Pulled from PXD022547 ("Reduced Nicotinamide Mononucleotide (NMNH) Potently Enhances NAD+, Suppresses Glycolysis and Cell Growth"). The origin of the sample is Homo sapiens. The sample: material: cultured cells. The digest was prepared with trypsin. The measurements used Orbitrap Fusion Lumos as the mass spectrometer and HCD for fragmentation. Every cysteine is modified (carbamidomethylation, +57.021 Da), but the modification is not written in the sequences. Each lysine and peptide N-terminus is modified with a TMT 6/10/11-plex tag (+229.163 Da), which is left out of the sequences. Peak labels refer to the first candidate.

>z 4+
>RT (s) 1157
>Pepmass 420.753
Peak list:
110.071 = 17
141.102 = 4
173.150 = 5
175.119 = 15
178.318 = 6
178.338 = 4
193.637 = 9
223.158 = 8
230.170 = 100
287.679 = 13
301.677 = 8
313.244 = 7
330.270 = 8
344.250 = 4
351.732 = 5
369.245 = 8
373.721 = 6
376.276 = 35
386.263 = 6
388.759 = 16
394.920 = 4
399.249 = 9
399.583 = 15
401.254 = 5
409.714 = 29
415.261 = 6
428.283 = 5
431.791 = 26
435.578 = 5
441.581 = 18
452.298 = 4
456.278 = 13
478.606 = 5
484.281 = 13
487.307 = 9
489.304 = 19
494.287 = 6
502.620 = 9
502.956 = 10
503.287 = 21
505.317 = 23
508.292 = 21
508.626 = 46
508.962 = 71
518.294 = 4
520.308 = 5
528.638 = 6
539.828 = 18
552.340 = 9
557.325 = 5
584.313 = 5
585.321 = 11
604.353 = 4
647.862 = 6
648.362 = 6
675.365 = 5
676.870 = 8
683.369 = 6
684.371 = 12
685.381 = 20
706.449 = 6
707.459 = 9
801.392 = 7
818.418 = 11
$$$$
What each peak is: 376.276 = y1 +K, 505.317 = y2 +E, 431.791 = y3^2 +K, 489.304 = y4^2 +D, 539.828 = y5^2 +T, 604.353 = y6^2 +E, 647.862 = y7^2 +S, 193.637 = b1^2 +R, 301.677 = b3^2 +SE, 818.418 = b5 +TD, 409.714 = b5^2, 435.578 = b7^3 +KE, 487.307 = y2-18, 456.278 = b2-17, 585.321 = b3-17, 685.381 = b4-18, 801.392 = b5-17, 230.170 = cleaved tag, 648.362 = y7^2 M+1
Top hit: RSETDKEK
Match probability: 99%
Mods: only the fixed ones; Explained intensity: 43%; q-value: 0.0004; Protein match: Serine/threonine-protein kinase PRP4 homolog (PRP4K, Q13523); Protein's organism: Homo sapiens; Order not shown by the fragments: none